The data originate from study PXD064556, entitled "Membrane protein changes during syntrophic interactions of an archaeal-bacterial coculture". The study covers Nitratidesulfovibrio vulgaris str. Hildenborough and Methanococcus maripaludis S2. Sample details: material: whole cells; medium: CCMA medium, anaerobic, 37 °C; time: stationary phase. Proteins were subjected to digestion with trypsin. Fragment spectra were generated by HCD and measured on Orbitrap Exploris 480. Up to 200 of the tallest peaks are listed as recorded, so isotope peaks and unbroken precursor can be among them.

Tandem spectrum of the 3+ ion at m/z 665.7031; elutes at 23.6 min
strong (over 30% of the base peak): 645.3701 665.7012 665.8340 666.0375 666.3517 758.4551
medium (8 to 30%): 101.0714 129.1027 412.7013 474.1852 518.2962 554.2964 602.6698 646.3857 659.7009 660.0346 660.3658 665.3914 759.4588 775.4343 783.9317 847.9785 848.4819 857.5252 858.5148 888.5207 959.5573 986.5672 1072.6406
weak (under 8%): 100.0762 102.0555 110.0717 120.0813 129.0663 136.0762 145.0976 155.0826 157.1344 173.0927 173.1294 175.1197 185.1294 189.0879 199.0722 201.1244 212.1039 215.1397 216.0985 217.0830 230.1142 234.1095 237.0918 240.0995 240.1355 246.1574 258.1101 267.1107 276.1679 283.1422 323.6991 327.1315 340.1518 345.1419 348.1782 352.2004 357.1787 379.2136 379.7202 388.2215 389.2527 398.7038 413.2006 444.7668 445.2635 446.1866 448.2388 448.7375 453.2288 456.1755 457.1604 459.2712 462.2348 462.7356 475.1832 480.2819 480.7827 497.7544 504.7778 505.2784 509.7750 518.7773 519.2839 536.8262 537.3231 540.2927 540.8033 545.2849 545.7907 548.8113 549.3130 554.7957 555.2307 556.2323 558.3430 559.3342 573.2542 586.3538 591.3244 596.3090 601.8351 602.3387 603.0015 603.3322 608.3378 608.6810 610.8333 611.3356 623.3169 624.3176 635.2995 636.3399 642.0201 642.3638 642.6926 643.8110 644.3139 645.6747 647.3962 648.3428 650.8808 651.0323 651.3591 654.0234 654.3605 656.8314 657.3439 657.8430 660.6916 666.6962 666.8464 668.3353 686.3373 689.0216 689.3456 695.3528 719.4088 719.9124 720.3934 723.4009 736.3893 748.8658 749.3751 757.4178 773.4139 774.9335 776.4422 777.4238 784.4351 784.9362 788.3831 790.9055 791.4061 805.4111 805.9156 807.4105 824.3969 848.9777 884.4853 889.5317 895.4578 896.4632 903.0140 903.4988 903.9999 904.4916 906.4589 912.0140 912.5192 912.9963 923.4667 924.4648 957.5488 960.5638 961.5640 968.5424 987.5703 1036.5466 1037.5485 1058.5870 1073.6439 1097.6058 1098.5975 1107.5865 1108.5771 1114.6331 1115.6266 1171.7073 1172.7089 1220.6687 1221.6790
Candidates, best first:
1. ATQKEHEVLAIEKELTR (0.99)
Monoisotopic mass: 1994.0797 Da | Error: +3.9 ppm | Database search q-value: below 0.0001 | Source protein: Ribonuclease Y (rny, Q728D2) | Position in protein: 104-120 | Residues the ladder does not order: none
Explained peaks: 101.0714 Q immonium, 102.0555 E immonium, 110.0717 H immonium, 145.0976 a(2)+, 155.0826 b(2)-H2O+, 157.1344 internal LA-CO, 173.0927 b(2)+, 175.1197 y(1)+, 185.1294 internal LA, 212.1039 internal TQ-H2O, 215.1397 internal LT, 230.1142 internal TQ, 267.1107 internal EH, 276.1679 y(2)+, 283.1422 b(3)-H2O+, 323.6991 y(5)++, 348.1782 b(6)++, 379.2136 y(6)-H2O++, 388.2215 y(6)++, 389.2527 y(3)+, 412.7013 b(7)++, 413.2006 b(7)++ 13C, 444.7668 y(7)++, 453.2288 b(8)-H2O++, 462.2348 b(8)++, 462.7356 b(8)++ 13C, 480.2819 y(8)++, 480.7827 y(8)++ 13C, 509.7750 b(9)-H2O++, 518.2962 y(4)+, 518.7773 b(9)++, 519.2839 b(9)++ 13C, 536.8262 y(9)++, 537.3231 y(9)++ 13C, 545.2849 b(10)-H2O++, 545.7907 b(10)-H2O++ 13C, 554.2964 b(10)++, 554.7957 b(10)++ 13C, 586.3538 y(10)++, 601.8351 b(11)-H2O++, 608.3378 y(15)+++, 610.8333 b(11)++, 611.3356 b(11)++ 13C, 642.0201 y(16)+++, 642.3638 y(11)-NH3++, 646.3857 y(5)+, 650.8808 y(11)++, 659.7009 parent-H2O+++, 660.0346 parent-H2O+++ 13C, 660.3658 parent-H2O+++ 13C2, 665.7012 parent+++, 666.0375 parent+++ 13C, 695.3528 b(6)+, 719.4088 y(12)++, 719.9124 y(12)++ 13C, 757.4178 y(6)-H2O+, 774.9335 y(13)-H2O++, 775.4343 y(6)+, 776.4422 y(6)+ 13C, 783.9317 y(13)++, 784.4351 y(13)++ 13C, 784.9362 y(13)++ 13C2, 824.3969 b(7)+, 847.9785 y(14)++, 848.4819 y(14)++ 13C, 848.9777 y(14)++ 13C2, 888.5207 y(7)+, 889.5317 y(7)+ 13C, 903.4988 y(15)-NH3++, 903.9999 y(15)-NH3++ 13C, 912.0140 y(15)++, 912.5192 y(15)++ 13C, 923.4667 b(8)+, 924.4648 b(8)+ 13C, 959.5573 y(8)+, 960.5638 y(8)+ 13C, 961.5640 y(8)+ 13C2, 1036.5466 b(9)+, 1037.5485 b(9)+ 13C, 1072.6406 y(9)+, 1073.6439 y(9)+ 13C, 1107.5865 b(10)+, 1171.7073 y(10)+, 1172.7089 y(10)+ 13C, 1220.6687 b(11)+, 1221.6790 b(11)+ 13C
Likely co-fragmented peptide: DTQEVLSVNVAR/2 at m/z 665.86, with 217.0830 b(2)+, 246.1574 y(2)+, 345.1419 b(3)+, 459.2712 y(4)+, 474.1852 b(4)+, 573.2542 b(5)+, 645.3701 y(6)+, 686.3373 b(6)+, 758.4551 y(7)+, 857.5252 y(8)+, 986.5672 y(9)+, 1114.6331 y(10)+